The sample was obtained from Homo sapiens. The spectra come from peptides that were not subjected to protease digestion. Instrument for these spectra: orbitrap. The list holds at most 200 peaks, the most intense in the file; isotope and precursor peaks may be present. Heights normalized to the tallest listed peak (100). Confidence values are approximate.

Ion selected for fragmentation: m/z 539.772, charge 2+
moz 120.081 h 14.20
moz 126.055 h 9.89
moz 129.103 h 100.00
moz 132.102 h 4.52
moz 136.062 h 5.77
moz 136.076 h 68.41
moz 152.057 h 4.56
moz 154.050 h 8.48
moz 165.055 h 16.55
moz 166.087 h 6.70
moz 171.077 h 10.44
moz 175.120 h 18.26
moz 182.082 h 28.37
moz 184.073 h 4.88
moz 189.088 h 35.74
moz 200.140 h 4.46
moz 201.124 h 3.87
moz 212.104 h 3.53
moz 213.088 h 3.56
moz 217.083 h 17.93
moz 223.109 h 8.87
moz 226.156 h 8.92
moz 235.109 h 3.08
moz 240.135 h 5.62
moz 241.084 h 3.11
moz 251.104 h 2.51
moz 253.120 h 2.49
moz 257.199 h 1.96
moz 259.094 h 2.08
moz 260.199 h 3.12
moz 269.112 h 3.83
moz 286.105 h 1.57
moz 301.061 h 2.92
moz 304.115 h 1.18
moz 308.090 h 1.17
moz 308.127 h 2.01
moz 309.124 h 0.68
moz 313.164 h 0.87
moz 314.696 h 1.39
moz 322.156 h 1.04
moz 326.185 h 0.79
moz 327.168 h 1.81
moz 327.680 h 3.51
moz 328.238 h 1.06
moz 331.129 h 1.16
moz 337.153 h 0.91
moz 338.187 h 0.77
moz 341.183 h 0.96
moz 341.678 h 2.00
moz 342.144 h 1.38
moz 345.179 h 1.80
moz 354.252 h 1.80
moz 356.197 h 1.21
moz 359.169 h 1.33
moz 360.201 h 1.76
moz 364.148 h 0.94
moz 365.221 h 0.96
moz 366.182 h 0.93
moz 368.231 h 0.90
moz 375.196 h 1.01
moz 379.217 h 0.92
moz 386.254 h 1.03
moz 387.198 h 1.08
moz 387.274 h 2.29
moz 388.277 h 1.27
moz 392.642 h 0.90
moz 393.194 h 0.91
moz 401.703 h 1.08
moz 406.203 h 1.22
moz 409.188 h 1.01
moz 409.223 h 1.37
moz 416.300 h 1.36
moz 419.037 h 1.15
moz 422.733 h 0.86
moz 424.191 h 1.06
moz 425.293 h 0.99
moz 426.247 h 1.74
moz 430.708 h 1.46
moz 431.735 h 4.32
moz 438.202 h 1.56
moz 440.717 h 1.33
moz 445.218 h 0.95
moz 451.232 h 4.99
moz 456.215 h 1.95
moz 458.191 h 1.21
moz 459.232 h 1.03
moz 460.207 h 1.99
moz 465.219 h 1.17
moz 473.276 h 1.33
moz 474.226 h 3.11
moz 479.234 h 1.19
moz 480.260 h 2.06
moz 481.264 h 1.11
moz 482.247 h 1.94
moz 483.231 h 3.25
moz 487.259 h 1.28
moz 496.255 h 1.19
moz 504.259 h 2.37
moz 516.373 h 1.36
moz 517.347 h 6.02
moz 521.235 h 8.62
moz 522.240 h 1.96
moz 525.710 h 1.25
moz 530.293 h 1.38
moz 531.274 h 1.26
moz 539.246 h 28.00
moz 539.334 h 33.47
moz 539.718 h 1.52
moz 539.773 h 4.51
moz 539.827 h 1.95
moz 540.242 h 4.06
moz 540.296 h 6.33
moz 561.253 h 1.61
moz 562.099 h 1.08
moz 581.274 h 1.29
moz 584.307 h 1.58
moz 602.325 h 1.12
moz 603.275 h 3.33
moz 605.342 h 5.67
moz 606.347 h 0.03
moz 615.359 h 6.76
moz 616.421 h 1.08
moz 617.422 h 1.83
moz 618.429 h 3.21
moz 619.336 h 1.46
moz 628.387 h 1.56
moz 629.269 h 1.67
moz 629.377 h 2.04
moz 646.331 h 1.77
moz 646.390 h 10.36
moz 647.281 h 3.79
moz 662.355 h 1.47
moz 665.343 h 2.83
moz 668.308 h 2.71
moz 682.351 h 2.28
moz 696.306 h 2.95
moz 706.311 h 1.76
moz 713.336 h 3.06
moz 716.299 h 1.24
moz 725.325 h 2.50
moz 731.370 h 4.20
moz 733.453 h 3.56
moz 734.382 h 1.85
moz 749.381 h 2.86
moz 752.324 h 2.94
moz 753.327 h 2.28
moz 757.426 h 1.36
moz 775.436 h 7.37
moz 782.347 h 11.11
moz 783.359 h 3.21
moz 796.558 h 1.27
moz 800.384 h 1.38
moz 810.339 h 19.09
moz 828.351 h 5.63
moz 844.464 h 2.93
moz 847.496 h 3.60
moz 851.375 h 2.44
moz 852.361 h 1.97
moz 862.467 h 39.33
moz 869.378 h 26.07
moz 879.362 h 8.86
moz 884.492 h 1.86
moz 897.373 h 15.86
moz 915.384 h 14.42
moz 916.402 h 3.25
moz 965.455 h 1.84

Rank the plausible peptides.
SESEETRKL
Estimated confidence: 99%

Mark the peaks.
y1	132.102
y2	260.199
y3	416.300
y4	517.347
y5	646.390
y6	775.436
y7	862.467
y7^2	431.735
y8^2	496.255
b2	217.083
b3	304.115
b8^2	474.226
y5-H2O	628.387
y5-H2O^2	314.696
y6-H2O	757.426
y6-H2O^2	379.217
y7-H2O	844.464
y7-H2O^2	422.733
y8-H2O^2	487.259
b3-H2O	286.105
b8-H2O^2	465.219
a2	189.088
precursor^2	539.773